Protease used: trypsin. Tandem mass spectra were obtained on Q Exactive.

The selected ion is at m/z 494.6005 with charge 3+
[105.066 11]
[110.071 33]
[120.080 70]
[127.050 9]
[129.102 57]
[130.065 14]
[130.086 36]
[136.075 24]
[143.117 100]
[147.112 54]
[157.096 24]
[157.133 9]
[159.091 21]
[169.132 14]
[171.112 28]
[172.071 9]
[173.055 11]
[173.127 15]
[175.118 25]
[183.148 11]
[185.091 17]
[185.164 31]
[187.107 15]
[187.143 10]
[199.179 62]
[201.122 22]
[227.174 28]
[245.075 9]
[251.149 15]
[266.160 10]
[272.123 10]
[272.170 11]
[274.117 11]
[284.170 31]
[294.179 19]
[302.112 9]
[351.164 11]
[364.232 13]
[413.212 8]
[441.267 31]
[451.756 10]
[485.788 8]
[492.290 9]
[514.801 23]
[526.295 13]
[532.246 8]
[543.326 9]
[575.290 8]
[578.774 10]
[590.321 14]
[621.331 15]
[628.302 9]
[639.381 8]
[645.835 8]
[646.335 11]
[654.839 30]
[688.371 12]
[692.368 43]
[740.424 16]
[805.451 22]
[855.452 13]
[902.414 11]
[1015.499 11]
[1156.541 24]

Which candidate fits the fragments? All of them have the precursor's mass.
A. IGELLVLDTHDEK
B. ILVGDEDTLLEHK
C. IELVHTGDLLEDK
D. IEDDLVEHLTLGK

ILVGDEDTLLEHK, choice B.

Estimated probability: 99%
Peaks accounted for:
- 199.18: a(2)
- 129.10: y(1)-H2O
- 147.11: y(1)
- 130.09: y(1)-NH3
- 110.07: imm. H
- 284.17: y(2)
- 227.17: b(2)
- 1156.54: y(10)
- 740.42: y(6)
- 526.30: y(4)
- 855.45: y(7)
- 578.77: y(10)²⁺
- 266.16: y(2)-H2O
- 272.12: internal VGD
- 628.30: y(11)²⁺
- 639.38: y(5)
- 413.21: y(3)
Probably co-isolated: SPIAEAVFR, charge 2, m/z 495.28; its peaks: y(1) 175.12, b(2) 185.09, y(4) 492.29, y(5) 621.33, y(6) 692.37, y(7) 805.45